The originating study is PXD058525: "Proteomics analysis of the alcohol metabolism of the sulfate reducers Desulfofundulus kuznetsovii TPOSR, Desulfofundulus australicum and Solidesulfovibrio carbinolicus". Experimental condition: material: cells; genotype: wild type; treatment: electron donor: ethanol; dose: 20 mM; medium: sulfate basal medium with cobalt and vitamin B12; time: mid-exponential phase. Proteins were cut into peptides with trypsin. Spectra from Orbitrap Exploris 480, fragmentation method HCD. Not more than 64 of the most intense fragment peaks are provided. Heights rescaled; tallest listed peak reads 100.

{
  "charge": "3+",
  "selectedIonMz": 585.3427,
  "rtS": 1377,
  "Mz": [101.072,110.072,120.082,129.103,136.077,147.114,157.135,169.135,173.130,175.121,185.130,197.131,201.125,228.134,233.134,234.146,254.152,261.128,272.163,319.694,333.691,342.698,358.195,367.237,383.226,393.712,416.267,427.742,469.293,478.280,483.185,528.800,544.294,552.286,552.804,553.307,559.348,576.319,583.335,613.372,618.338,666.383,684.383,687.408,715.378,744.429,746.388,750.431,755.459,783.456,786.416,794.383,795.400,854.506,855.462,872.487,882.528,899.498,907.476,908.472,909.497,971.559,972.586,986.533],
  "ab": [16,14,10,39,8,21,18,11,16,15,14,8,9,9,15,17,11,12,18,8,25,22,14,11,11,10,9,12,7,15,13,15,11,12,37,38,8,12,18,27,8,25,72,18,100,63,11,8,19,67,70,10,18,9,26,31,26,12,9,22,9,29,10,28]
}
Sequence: RQAINTVVQGGAADIIK
Estimated probability: 0.90
Bond coverage: 9 of 16
Source protein: DNA polymerase I (polA, A0A4P6HPB9)
Observed mass: 1753.006 Da
Labelled peaks:
- 101.072: immonium Q
- 129.103: y1-18
- 147.114: y1
- 333.691: b6-18(2+)
- 342.698: b6(2+)
- 383.226: b7-18(2+)
- 427.742: y9-18(2+)
- 469.293: b4
- 559.348: y5
- 583.335: b5
- 684.383: b6
- 687.408: y7
- 744.429: y8
- 755.459: a7
- 783.456: b7
- 855.462: y9-17
- 872.487: y9
- 882.528: b8
- 971.559: y10